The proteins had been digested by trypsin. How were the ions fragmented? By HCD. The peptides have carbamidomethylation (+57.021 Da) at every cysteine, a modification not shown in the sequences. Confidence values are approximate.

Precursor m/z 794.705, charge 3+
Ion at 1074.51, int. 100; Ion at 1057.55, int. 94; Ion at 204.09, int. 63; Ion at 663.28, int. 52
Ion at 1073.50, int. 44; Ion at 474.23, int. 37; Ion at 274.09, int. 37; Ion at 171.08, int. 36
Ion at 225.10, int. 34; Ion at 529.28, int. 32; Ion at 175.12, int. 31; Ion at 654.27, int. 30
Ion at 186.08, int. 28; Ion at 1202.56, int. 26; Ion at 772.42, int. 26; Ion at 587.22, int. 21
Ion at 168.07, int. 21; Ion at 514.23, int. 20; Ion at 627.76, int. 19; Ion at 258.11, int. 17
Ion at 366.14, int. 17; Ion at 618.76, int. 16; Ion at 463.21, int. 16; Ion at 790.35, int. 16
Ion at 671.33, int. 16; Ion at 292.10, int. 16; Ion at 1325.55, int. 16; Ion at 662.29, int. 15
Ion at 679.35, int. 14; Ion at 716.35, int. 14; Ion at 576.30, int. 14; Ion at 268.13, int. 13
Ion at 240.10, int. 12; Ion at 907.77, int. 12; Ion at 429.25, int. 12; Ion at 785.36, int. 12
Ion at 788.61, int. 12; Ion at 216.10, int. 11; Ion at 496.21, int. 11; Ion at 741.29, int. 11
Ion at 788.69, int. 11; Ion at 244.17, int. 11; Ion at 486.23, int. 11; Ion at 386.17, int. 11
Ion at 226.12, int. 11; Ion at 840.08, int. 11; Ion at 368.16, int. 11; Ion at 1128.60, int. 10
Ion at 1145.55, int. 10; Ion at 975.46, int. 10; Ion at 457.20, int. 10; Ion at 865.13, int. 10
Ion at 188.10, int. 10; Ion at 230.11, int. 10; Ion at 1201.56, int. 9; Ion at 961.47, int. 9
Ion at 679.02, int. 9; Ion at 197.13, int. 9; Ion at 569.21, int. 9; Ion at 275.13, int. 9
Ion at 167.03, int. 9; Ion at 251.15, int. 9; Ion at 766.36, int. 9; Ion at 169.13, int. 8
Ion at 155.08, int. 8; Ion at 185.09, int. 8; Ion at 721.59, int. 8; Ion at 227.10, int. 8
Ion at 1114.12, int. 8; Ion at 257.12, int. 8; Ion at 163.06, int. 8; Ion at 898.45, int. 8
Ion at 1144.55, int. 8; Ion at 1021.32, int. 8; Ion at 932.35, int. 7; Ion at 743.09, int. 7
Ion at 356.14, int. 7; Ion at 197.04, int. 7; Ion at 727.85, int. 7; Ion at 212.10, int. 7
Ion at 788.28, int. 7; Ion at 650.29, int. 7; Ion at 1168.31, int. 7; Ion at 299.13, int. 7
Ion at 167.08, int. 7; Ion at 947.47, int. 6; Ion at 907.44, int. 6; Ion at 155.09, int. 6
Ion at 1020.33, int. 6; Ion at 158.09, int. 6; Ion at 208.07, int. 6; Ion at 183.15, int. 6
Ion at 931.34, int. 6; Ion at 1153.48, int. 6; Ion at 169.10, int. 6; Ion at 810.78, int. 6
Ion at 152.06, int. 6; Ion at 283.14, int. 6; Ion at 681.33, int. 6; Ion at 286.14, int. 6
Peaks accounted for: 212.10: internal-GPG; 225.10: b2; 268.13: internal-PST-18; 286.14: internal-PST; 299.13: internal-GSPG; 356.14: b3; 463.21: y5; 514.23: internal-PGGSNT; 529.28: y11^2; 569.21: b6-18; 576.30: y6; 587.22: b6; 618.76: b14-18^2; 627.76: b14^2; 654.27: b15-18^2; 663.28: b15^2; 741.29: b8; 772.42: y8; 788.69: prec-18^3; 898.45: y20^2; 961.47: y22-18^2; 1057.55: y11; 1128.60: y12; 1153.48: b13; 1325.55: b15
Peptide candidates:
  SHMSGSPGPGGSNTAPSTPVIGGSDK (0.90)
PTMs: none
Formula: C97H156N30O38S
Matched intensity: 32%
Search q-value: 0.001
Neutral mass: 2381.093 Da
Residues the ladder does not order: S1-H2, S4-S6, P7-G8, P9-N13, P16-T18, P19-V20, G22-K26